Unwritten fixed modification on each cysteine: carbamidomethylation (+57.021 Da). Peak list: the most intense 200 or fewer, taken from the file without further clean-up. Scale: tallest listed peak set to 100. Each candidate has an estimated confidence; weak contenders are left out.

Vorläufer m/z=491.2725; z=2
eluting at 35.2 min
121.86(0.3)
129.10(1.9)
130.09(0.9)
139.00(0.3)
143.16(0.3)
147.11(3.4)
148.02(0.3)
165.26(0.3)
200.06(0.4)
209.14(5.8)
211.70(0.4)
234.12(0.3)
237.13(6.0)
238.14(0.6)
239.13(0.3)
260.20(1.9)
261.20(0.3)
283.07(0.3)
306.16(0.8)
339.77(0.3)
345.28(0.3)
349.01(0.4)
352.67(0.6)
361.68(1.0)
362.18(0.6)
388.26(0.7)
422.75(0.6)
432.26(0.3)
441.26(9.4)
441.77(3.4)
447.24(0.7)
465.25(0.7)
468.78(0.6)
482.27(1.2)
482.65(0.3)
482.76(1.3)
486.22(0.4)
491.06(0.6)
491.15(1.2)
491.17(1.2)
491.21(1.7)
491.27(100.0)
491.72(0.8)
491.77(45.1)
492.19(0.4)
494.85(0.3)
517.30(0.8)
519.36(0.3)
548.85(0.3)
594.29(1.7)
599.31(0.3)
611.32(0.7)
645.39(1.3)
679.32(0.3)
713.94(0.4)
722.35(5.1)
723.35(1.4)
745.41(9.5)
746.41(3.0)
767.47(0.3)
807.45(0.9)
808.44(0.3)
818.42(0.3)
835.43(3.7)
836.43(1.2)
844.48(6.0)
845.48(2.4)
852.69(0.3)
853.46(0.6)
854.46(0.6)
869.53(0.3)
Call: HVK[+100.0160]EQLK (90%)
Formula: C43H72N12O14
Theoretical neutral mass: 980.5291 Da
Mass error: +1.4 ppm
Explained intensity: 87%
Cleavages seen: 6 of 6
Order taken from the database: none
Marked peaks:
147.11: y1
260.20: y2
388.26: y3
517.30: y4
745.41: y5
844.48: y6
422.75: y6^2+
237.13: b2
465.25: b3
594.29: b4
722.35: b5
361.68: b5^2+
835.43: b6
129.10: y1-H2O
130.09: y1-NH3
447.24: b3-H2O
352.67: b5-H2O^2+
818.42: b6-NH3
209.14: a2
482.27: parent-H2O^2+
482.76: parent-NH3^2+
491.27: parent^2+
486.22: int. K[+100.0160]EQ
599.31: int. K[+100.0160]EQL
238.14: b2 isotope
261.20: y2 isotope
362.18: b5^2+ isotope
491.77: parent^2+ isotope
723.35: b5 isotope
746.41: y5 isotope
836.43: b6 isotope
845.48: y6 isotope

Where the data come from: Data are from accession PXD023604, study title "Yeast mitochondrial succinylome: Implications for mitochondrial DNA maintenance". Source organism: Saccharomyces cerevisiae. Experimental condition: material: mitochondria (mitoplasts); genotype: wild type; extract: anti-succinyllysine enrichment. Peptides were generated by digestion with trypsin. The measurements used LTQ Orbitrap Elite as the mass spectrometer and HCD for fragmentation.